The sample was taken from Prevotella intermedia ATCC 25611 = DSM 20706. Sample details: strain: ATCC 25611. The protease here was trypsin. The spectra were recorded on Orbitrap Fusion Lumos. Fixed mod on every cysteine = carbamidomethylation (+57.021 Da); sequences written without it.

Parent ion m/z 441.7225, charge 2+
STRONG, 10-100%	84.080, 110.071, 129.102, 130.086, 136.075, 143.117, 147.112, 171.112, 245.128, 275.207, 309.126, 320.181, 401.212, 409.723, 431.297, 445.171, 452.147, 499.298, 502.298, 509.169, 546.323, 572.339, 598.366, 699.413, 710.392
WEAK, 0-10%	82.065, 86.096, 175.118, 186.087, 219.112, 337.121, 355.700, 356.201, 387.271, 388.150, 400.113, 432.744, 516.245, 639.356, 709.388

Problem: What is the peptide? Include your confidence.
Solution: [Delta:H(2)C(2)]-M[Oxidation]YDGVKK
P(correct): 90%
Not ruled out: none close

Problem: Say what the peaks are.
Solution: Imm-K-NH3 at 84.08; y1-H2O at 129.10; y1-NH3 at 130.09; Imm-Y at 136.08; y1 at 147.11; y2 at 275.21; a2 at 309.13; b2 at 337.12; b3-CH4SO at 388.15; prec-CH4SO(2+) at 409.72; y4 at 431.30; b4-CH4SO at 445.17; b3 at 452.15; b4 at 509.17; y5 at 546.32; y6 at 709.39

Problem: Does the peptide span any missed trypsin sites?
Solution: Missed cleavages: 1; C-terminal to K6.

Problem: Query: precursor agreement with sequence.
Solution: The error is -1.4 ppm relative to the theoretical m/z of 441.7231.

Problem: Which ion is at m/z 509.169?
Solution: It is b4 at m/z 509.169: the first 4 residues (MYDG), charge 1+.

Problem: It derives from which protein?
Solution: Uncharacterized protein (CTI16_00195, A0AAJ3RGZ3), residues 67 to 73 (shared; other genes: 3).